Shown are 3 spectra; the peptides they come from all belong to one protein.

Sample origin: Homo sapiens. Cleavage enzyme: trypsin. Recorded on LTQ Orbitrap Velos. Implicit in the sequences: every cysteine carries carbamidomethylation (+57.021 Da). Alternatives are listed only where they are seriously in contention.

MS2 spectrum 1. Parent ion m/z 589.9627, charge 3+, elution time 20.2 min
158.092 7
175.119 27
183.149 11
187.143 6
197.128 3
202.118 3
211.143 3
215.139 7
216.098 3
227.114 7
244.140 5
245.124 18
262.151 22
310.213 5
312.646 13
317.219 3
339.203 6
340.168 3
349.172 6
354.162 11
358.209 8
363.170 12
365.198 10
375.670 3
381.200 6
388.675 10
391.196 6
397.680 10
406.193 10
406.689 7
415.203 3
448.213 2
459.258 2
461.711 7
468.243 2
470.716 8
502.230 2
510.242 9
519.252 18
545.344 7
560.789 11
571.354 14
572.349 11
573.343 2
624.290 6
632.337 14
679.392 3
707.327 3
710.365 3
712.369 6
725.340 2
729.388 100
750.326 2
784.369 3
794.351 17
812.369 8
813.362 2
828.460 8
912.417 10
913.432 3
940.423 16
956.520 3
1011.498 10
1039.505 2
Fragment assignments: 729.388 (y_6) | 175.119 (y_1) | 262.151 (y_2) | 519.252 (y_4) | 245.124 (y_2-17) | 794.351 (b_7-18) | 940.423 (b_8) | 632.337 (y_5) | 312.646 (b_5(2+)) | 363.170 (b_6(2+)) | 183.149 (int PL-28) | 354.162 (b_6-18(2+)) | 397.680 (b_7-18(2+)) | 365.198 (y_6(2+)) | 1011.498 (a_9) | 510.242 (b_4) | 828.460 (y_7) | 812.369 (b_7) | 470.716 (b_8(2+)) | 158.092 (y_1-17) | 461.711 (b_8-18(2+)) | 406.689 (b_7(2+)) | 227.114 (b_2-17) | 712.369 (y_6-17) | 624.290 (b_5) | 339.203 (int PLQ) | 391.196 (y_3) | 381.200 (b_3) | 244.140 (b_2) | 310.213 (int VPL) | 197.128 (int VP) | 784.369 (a_7) | 216.098 (int NT) | 956.520 (y_8) | 211.143 (int PL) | 707.327 (b_6-18) | 502.230 (y_4-17) | 468.243 (int PLQE) | 725.340 (b_6) | 1039.505 (b_9)
Candidates:
1. SRHENTSQVPLQESR (almost certain)

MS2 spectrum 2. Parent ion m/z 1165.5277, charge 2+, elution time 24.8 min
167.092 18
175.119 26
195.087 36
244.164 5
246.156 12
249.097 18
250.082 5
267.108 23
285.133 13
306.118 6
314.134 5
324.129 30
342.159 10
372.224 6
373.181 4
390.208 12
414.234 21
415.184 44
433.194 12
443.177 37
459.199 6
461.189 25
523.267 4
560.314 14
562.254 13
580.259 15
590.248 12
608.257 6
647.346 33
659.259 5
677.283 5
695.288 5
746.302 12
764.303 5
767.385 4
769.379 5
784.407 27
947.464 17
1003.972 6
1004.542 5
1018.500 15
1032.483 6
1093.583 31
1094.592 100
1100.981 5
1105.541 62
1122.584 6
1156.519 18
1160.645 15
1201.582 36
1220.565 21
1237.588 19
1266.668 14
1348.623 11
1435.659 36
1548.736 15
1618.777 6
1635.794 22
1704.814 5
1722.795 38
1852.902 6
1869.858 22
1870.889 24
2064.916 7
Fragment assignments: 1105.541 (y_10) | 1722.795 (y_16) | 443.177 (b_4-18) | 195.087 (int HG) | 1435.659 (y_13) | 647.346 (y_6) | 324.129 (b_3) | 784.407 (y_7) | 175.119 (y_1) | 461.189 (b_4) | 267.108 (b_2) | 1869.858 (y_17) | 1635.794 (y_15) | 1220.565 (y_11) | 167.092 (int HG-28) | 1156.519 (precursor-18(2+)) | 249.097 (b_2-18) | 947.464 (y_8) | 580.259 (a_5) | 1548.736 (y_14) | 1018.500 (y_9) | 560.314 (y_5) | 285.133 (int HF) | 433.194 (a_4) | 590.248 (b_5-18) | 390.208 (y_3) | 1348.623 (y_12) | 342.159 (int GHF) | 608.257 (b_5) | 1003.972 (y_18(2+)) | 306.118 (b_3-18) | 459.199 (int HFSS) | 1032.483 (y_19(2+)) | 1704.814 (y_16-18) | 764.303 (b_7-18) | 677.283 (b_6-18) | 695.288 (b_6) | 373.181 (y_3-17) | 767.385 (y_7-17)
Candidates:
1. EHGHFSSLSQDSAYHSGIQSR (almost certain)

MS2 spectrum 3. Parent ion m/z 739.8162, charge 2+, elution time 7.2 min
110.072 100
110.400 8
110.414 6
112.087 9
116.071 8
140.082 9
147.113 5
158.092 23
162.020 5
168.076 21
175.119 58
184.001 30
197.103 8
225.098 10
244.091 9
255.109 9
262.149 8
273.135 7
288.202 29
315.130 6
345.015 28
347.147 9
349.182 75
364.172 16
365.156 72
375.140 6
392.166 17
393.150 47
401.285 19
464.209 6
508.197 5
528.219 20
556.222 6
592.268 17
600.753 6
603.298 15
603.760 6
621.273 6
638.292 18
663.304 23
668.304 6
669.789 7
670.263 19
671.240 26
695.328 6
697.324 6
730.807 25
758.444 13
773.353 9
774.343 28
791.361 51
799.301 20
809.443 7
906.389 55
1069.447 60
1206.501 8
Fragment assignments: 110.072 (imm. H) | 349.182 (y_3) | 1069.447 (y_9) | 175.119 (y_1) | 906.389 (y_8) | 791.361 (y_7) | 393.150 (b_4-17) | 774.343 (y_7-17) | 671.240 (b_6-17) | 730.807 (precursor-18(2+)) | 663.304 (y_6) | 158.092 (a_2) | 168.076 (b_2-18) | 799.301 (b_7-17) | 392.166 (b_4-18) | 592.268 (y_5) | 225.098 (int SH) | 773.353 (y_7-18) | 244.091 (int DQ) | 112.087 (imm. R-17) | 255.109 (b_3-18) | 197.103 (int SH-28) | 1206.501 (y_10) | 262.149 (y_2) | 315.130 (int DQA) | 603.760 (y_10(2+)) | 464.209 (y_4)
Candidates:
1. QGSHYDQAQDSSR (almost certain)

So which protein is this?
Filaggrin (FLG, P20930).